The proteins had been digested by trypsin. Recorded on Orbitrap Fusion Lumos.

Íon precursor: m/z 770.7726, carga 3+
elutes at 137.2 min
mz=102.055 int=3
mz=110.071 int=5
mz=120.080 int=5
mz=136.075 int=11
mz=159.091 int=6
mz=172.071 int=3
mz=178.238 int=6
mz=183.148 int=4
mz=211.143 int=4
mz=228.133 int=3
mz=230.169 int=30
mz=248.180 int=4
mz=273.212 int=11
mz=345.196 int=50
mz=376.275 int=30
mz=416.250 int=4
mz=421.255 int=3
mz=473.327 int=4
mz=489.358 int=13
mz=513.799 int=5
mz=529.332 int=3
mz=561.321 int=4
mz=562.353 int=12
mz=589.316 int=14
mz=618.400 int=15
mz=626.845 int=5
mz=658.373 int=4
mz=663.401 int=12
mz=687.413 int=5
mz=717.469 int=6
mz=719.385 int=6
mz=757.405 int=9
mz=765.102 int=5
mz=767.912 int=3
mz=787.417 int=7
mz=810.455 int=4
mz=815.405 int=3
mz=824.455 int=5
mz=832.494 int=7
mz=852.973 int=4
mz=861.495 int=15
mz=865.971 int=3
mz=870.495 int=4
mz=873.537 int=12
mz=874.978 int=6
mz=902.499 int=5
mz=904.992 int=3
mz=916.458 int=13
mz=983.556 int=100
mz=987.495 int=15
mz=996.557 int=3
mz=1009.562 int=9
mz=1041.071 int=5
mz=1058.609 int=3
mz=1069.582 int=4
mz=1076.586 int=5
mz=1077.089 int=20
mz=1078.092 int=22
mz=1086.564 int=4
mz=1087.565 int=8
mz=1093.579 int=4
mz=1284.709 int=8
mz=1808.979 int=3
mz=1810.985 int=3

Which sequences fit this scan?
[+229.1629]-DPFPALRPEANPLTWK[+229.1629] - secure

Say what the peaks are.
102.055 is imm E | 120.080 is imm F | 159.091 is imm W | 183.148 is internal-PL-CO | 211.143 is internal-PL | 230.169 is intact tag | 345.196 is b1 | 376.275 is y1 | 513.799 is b7^2 | 561.321 is a3 | 562.353 is y2 | 589.316 is b3 | 626.845 is b9^2 | 663.401 is y3 | 719.385 is b11^2 | 757.405 is b5 | 767.912 is b12^2 | 824.455 is b13^2 | 861.495 is y13^2 | 865.971 is b14-H2O^2 | 870.495 is b6 | 873.537 is y5 | 874.978 is b14^2 | 983.556 is y15^2 | 1009.562 is b7-NH3 | 1058.609 is y7 | 1284.709 is y9
Probable second peptide in the scan: [+229.1629]-WIEEEAVNGGYDVEIK[+229.1629] [z=3] - 489.358 is y2 | 529.332 is b2 | 618.400 is y3 | 658.373 is b3 | 717.469 is y4 | 787.417 is b4 | 832.494 is y5 | 916.458 is b5 | 987.495 is b6 | 1086.564 is b7